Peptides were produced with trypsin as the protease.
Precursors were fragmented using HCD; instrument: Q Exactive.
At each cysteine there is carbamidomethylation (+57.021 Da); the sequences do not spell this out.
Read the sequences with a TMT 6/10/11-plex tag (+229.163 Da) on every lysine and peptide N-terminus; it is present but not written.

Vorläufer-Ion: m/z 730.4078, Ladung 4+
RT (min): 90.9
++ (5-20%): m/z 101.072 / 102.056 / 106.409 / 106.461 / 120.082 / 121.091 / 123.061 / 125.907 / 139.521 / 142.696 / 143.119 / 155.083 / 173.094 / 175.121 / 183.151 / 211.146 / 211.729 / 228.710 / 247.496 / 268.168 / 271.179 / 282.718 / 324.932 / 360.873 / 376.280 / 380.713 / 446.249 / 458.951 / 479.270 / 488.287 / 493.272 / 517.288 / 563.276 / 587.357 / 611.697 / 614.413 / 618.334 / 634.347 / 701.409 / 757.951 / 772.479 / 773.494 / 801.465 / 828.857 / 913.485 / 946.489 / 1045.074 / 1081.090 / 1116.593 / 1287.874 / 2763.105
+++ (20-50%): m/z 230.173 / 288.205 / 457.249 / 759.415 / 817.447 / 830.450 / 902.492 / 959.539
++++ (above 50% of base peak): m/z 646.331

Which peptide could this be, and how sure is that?
SEAELATALSDKQGLETEVAELR, 99%

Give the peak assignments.
101.072 imm Q
102.056 imm E
155.083 AT-H2O internal
173.094 AT internal
175.121 y1
230.173 cleaved tag
271.179 y2-NH3
288.205 y2
446.249 b2
488.287 y4
517.288 b3
587.357 y5
618.334 a4
646.331 b4
759.415 b5
801.465 y12++
817.447 y7
830.450 b6
902.492 y14++
913.485 b7-H2O
946.489 y8
1045.074 y17++
1116.593 y10

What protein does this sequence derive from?
Lamin-B2 (Lmnb2, P21619, Mus musculus), residues 137 to 159.

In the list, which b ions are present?
b2, b3, b4, b5 and b6.

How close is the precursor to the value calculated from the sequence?
With a calculated m/z of 730.3985, the error comes to +12.7 ppm.